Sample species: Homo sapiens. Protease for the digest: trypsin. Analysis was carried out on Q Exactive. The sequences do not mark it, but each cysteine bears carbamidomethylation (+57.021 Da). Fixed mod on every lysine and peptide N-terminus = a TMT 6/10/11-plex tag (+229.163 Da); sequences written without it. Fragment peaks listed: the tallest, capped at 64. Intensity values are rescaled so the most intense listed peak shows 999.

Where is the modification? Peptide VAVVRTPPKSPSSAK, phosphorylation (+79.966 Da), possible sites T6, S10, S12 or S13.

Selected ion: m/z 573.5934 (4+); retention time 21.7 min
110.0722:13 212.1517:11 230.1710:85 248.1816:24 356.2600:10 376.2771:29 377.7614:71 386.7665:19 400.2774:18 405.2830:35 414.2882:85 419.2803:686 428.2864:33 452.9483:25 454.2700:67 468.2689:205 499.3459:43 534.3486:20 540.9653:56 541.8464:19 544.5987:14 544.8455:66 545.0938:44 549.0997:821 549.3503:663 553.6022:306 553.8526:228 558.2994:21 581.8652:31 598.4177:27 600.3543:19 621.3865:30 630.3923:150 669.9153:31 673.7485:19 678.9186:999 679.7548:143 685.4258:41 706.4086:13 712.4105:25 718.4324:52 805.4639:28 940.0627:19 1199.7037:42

Ion evidence (b6++ at 468.2689, y8++ at 630.3923 and y9++ at 678.9186) fits T6, not S10. Take b6++ at 468.2689, y8++ at 630.3923 and y9++ at 678.9186: this evidence fits T6 and not S12. The fragment evidence, b6++ at 468.2689, y8++ at 630.3923 and y9++ at 678.9186, agrees with T6 but not with S13. VAVVRT(ph)PPKSPSSAK, with T6 as the site.

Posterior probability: 0.99
Peak annotations:
ion	m/z
whole tag	230.1710
y1	376.2771
b5++	377.7614
b2	400.2774
b6-H3PO4++	419.2803
y9+++	452.9483
b6++	468.2689
b3	499.3459
y3	534.3486
p-H3PO4++++	549.0997
p-H3PO4++++ isotope	549.3503
y7++	581.8652
b4	598.4177
y8++	630.3923
y9-H2O++	669.9153
y9++	678.9186
y5	718.4324
y6	805.4639